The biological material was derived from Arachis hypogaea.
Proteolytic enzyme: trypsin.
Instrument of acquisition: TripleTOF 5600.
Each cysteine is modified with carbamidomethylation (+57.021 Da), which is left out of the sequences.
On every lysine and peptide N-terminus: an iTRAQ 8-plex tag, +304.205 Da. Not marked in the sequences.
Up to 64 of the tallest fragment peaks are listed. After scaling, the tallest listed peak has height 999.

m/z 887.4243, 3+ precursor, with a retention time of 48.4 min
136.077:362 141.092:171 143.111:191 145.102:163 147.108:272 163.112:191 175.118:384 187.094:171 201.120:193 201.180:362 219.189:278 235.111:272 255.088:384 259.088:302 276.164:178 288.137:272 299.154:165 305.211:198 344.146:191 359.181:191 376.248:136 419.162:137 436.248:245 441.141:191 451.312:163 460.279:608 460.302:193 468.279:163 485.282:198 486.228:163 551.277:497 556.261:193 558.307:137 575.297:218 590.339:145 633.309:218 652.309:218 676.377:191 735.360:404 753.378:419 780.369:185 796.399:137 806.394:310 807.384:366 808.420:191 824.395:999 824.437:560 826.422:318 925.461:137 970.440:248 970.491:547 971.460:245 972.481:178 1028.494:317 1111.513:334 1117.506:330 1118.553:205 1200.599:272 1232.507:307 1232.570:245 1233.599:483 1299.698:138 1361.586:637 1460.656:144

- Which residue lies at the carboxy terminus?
  That is arginine (R).

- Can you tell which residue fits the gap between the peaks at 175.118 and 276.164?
  Taking the difference yields 101.046, in agreement with threonine (T), residue mass 101.048.

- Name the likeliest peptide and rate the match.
    MDTTAFGTAVEN[+0.9840]FYMTDAITR 90%

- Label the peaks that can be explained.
  136.077 = imm. Y, 175.118 = y1, 276.164 = y2, 305.211 = cleaved tag, 344.146 = VEN[+0.9840] internal, 436.248 = b1, 460.279 = y4, 551.277 = b2, 735.360 = b4-H2O, 753.378 = b4, 806.394 = b5-H2O, 807.384 = y7, 824.395 = b5, 970.440 = y8, 971.460 = b6, 1028.494 = b7, 1111.513 = b8-H2O, 1117.506 = y9, 1200.599 = b9, 1232.570 = y10, 1361.586 = y11, 1460.656 = y12

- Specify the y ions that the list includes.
  y1, y2, y4, y7, y8, y9, y10, y11 and y12.

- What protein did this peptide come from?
  NADH dehydrogenase [ubiquinone] iron-sulfur protein 1, mitochondrial (Ahy_B03g062966, A0A444ZVU5), residues 622 to 642.